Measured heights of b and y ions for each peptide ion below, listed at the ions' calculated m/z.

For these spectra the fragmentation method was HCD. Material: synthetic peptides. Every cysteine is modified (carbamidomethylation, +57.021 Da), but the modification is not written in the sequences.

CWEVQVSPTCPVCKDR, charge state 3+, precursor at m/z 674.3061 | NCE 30
175.119	20	y1
290.146	3	y2
347.117	69	b2
387.700	16	y6(2+)
418.241	4	y3
467.715	19	y7(2+)
476.160	90	b3
518.239	8	y8(2+)
566.766	100	y9(2+)
575.228	22	b4
578.271	20	y4
610.282	96	y10(2+)
659.816	57	y11(2+)
677.340	8	y5
703.287	17	b5
723.845	66	y12(2+)
773.379	66	y13(2+)
774.393	78	y6
802.355	11	b6
837.901	91	y14(2+)
889.387	8	b7
930.940	9	y15(2+)
934.423	23	y7
1035.471	13	y8
1087.488	3	b9
1132.524	77	y9
1219.556	43	y10
1318.624	17	y11

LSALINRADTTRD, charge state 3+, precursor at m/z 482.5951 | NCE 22
134.045	1	y1
201.123	22	b2
272.160	5	b3
304.138	1	y5(2+)
384.740	1	b7(2+)
385.245	4	b4
391.194	1	y3
417.707	1	y7(2+)
420.259	1	b8(2+)
474.728	13	y8(2+)
477.772	1	b9(2+)
492.241	2	y4
498.329	1	b5
528.296	1	b10(2+)
531.270	35	y9(2+)
587.812	29	y10(2+)
607.268	1	y5
623.331	100	y11(2+)
666.847	71	y12(2+)
678.305	1	y6

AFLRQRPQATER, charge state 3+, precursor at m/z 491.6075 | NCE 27
175.119	47	y1
219.113	19	b2
351.182	10	y6(2+)
386.732	27	b6(2+)
405.209	4	y3
429.233	4	y7(2+)
435.259	3	b7(2+)
476.246	10	y4
488.298	6	b4
493.262	27	y8(2+)
534.807	4	b9(2+)
585.331	12	b10(2+)
604.305	3	y5
616.357	3	b5
649.852	100	b11(2+)
701.358	22	y6